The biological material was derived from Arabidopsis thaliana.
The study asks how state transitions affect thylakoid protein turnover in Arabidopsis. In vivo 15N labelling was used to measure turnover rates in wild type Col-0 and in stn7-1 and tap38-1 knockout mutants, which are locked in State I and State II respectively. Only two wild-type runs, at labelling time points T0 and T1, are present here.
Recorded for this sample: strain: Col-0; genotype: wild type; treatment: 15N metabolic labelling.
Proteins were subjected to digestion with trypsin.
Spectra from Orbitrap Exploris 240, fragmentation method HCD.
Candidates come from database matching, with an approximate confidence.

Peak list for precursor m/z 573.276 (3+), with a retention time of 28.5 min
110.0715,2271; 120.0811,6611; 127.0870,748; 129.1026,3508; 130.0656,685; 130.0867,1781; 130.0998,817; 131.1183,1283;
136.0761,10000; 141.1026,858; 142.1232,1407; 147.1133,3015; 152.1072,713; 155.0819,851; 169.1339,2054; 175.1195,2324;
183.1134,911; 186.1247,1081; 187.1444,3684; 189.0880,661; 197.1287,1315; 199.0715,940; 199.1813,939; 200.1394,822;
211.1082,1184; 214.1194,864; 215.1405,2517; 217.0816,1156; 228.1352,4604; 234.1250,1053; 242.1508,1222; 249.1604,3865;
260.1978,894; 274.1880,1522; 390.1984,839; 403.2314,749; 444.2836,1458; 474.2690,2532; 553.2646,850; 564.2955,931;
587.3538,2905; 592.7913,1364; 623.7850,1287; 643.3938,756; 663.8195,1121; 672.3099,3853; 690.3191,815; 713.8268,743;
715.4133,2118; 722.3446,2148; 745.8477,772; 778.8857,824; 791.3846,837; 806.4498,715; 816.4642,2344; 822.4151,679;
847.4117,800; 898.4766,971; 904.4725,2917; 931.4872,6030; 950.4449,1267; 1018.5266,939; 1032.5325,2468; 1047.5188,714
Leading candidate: INFPGGGTHFHYGADK - 90%
Molecular formula: C79H108N22O22
Bonds covered: 7 of 15
Measured neutral mass: 1716.806 Da
Assignments:
110.0715 imm H
120.0811 imm F
129.1026 y1-H2O
130.0867 y1-NH3
136.0761 imm Y
147.1133 y1
200.1394 a2
211.1082 b2-NH3
228.1352 b2
390.1984 y4
553.2646 y5
623.7850 y12^2
672.3099 y13^2
690.3191 y6
745.8477 y14^2
Likely co-fragmented peptide: LTDTQLAEVR, 2+, precursor 573.31. Ions: y1 175.1195, b2 215.1405, y2 274.1880, y3 403.2314, y4 474.2690, y5 587.3538, y6 715.4133, y7 816.4642, y8 931.4872, y9 1032.5325